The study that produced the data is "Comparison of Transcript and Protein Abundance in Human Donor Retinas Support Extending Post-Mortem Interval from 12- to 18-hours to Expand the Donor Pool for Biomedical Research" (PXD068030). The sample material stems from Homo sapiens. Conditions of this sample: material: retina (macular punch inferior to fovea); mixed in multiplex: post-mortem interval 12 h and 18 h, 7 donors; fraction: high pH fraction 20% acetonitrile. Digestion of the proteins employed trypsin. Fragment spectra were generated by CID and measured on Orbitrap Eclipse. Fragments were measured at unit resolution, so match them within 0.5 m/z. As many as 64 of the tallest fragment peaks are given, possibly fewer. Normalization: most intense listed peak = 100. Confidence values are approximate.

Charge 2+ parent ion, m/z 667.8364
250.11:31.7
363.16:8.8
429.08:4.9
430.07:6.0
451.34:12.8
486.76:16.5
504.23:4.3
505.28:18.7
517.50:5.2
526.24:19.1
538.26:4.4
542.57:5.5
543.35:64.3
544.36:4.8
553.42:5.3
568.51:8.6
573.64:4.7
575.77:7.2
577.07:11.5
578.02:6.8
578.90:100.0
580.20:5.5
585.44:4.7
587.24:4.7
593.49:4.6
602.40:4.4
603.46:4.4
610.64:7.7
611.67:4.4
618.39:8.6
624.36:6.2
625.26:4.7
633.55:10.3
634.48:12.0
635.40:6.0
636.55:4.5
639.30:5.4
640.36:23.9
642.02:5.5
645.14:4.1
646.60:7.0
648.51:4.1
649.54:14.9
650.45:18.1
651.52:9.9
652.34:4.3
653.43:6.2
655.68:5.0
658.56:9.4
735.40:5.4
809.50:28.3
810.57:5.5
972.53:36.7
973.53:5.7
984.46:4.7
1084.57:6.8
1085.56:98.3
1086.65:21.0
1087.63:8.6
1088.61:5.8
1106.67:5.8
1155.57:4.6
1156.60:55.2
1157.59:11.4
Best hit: [TMTpro]-EEFVYIAC[Carbamidomethyl]
Certainty: firm, 99%
Modifications: a TMTpro tag on the N-terminus and carbamidomethylation on C8; Molecular formula: C55[13C]7H92N10[15N]2O18S; Theoretical neutral mass: 1333.6549 Da; Precursor error: +2.5 ppm; Intensity explained: 37%; Bond coverage: 4 of 7; Protein match: Tyrosine-protein phosphatase non-receptor type 13 (PTPN13, Q12923); Precursor neutral mass: 1333.658 Da; Peptide ends: one end was not made by the enzyme; Residues the ladder does not order: E1-V4
Fragment assignments:
250.11:31.7 "y2"
363.16:8.8 "y3"
429.08:4.9 "?"
430.07:6.0 "?"
451.34:12.8 "?"
486.76:16.5 "?"
504.23:4.3 "?"
505.28:18.7 "?"
517.50:5.2 "?"
526.24:19.1 "y4"
538.26:4.4 "?"
542.57:5.5 "?"
543.35:64.3 "?"
544.36:4.8 "?"
553.42:5.3 "?"
568.51:8.6 "?"
573.64:4.7 "?"
575.77:7.2 "?"
577.07:11.5 "?"
578.02:6.8 "?"
578.90:100.0 "?"
580.20:5.5 "?"
585.44:4.7 "?"
587.24:4.7 "?"
593.49:4.6 "?"
602.40:4.4 "?"
603.46:4.4 "?"
610.64:7.7 "?"
611.67:4.4 "?"
618.39:8.6 "?"
624.36:6.2 "?"
625.26:4.7 "?"
633.55:10.3 "?"
634.48:12.0 "?"
635.40:6.0 "?"
636.55:4.5 "?"
639.30:5.4 "?"
640.36:23.9 "?"
642.02:5.5 "?"
645.14:4.1 "?"
646.60:7.0 "?"
648.51:4.1 "?"
649.54:14.9 "?"
650.45:18.1 "?"
651.52:9.9 "?"
652.34:4.3 "?"
653.43:6.2 "?"
655.68:5.0 "?"
658.56:9.4 "?"
735.40:5.4 "?"
809.50:28.3 "b4"
810.57:5.5 "b4 isotope"
972.53:36.7 "b5"
973.53:5.7 "b5 isotope"
984.46:4.7 "?"
1084.57:6.8 "?"
1085.56:98.3 "b6"
1086.65:21.0 "b6 isotope"
1087.63:8.6 "?"
1088.61:5.8 "?"
1106.67:5.8 "?"
1155.57:4.6 "?"
1156.60:55.2 "b7"
1157.59:11.4 "b7 isotope"